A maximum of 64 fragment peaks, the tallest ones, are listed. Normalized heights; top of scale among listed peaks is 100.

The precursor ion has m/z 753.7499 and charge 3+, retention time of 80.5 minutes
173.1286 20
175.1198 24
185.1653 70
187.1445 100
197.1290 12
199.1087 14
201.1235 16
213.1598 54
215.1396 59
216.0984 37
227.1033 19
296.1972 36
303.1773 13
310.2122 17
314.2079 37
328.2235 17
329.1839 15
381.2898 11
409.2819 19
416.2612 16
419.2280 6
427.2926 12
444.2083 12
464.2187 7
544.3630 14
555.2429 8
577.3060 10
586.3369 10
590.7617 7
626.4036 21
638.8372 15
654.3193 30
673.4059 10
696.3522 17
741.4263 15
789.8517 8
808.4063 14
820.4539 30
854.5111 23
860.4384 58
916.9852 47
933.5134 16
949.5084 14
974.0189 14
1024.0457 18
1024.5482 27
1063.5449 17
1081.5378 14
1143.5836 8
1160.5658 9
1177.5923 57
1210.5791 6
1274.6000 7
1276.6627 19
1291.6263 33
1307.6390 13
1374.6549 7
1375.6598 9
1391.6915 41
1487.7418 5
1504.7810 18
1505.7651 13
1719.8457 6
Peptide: VLTLLSQIDVNNEFEKLQR, probability 99%
Chemical formula: C100H167N27O32; Error: +0.4 ppm; Explained intensity: 60%; Bond coverage: 15 of 18
Ion assignments: 185.1653 [a2+] | 860.4384 [y14++] | 1177.5923 [y9+] | 213.1598 [b2+] | 916.9852 [y15++] | 1391.6915 [y11+] | 216.0984 [int(SQ)] | 314.2079 [b3+] | 296.1972 [b3-H2O+] | 1024.5482 [y17++ M+1] | 175.1198 [y1+] | 173.1286 [int(LS-CO)] | 1276.6627 [y10+] | 409.2819 [b4-H2O+] | 1504.7810 [y12+] | 1024.0457 [y17++] | 1063.5449 [y8+] | 696.3522 [y11++] | 328.2235 [int(LTL)] | 310.2122 [int(LTL-H2O)] | 201.1235 [int(LS)] | 416.2612 [y3+] | 638.8372 [y10++] | 808.4063 [y13-NH3++] | 949.5084 [y7+] | 544.3630 [y4+] | 303.1773 [y2+] | 427.2926 [b4+] | 673.4059 [y5+] | 1160.5658 [y9-NH3+] | 1375.6598 [y11-NH3+ M+1] | 1374.6549 [y11-NH3+] | 1719.8457 [y14+] | 1487.7418 [y12-NH3+]
Probable second peptide in the scan: TLNDELEIIEGMK [z=2] - 215.1396 [b2+] | 329.1839 [b3+] | 444.2083 [b4+] | 464.2187 [y4+] | 577.3060 [y5+]

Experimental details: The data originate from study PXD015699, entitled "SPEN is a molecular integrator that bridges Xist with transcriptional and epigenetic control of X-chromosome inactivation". The sample was sourced from Mus musculus. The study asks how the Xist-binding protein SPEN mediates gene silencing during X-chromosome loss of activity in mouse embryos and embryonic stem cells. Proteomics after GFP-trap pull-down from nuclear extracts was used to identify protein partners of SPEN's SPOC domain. enzyme=trypsin. The instrument was Q Exactive HF-X, and the fragmentation method was HCD.